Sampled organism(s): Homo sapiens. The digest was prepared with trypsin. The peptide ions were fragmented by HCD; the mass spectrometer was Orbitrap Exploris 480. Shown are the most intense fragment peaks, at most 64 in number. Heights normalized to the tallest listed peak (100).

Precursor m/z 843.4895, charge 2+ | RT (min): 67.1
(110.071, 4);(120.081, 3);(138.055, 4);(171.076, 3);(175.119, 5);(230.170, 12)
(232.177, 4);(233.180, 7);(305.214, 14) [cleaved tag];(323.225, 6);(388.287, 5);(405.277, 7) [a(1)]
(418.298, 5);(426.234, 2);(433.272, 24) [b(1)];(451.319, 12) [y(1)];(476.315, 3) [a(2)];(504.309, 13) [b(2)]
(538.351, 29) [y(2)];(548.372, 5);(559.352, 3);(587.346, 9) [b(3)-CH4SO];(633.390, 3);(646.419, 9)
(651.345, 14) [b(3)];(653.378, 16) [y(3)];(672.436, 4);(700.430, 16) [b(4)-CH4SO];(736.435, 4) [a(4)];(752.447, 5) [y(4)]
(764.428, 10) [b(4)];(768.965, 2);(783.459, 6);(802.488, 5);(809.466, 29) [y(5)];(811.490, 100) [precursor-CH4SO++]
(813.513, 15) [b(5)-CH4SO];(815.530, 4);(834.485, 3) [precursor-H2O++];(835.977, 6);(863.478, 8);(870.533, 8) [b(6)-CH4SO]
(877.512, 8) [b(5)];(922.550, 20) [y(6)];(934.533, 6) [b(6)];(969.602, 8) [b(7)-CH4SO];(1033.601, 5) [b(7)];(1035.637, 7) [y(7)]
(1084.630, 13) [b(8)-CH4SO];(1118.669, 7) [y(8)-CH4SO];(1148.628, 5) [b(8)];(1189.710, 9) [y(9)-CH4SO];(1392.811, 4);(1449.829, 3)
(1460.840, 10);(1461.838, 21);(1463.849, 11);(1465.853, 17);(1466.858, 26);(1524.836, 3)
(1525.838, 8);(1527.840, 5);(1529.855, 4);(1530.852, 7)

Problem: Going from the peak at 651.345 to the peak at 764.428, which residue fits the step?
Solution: The gap equals 113.083 and corresponds to leucine or isoleucine (L/I), which has a residue mass of 113.084.

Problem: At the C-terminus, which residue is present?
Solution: Lysine, K.

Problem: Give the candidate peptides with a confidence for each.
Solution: (tmtpro)-QAM(ox)ILGVDSK(tmtpro)
Posterior probability: 0.99

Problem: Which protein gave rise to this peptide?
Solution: Apolipoprotein B-100 (APOB, P04114), residues 1715 to 1724.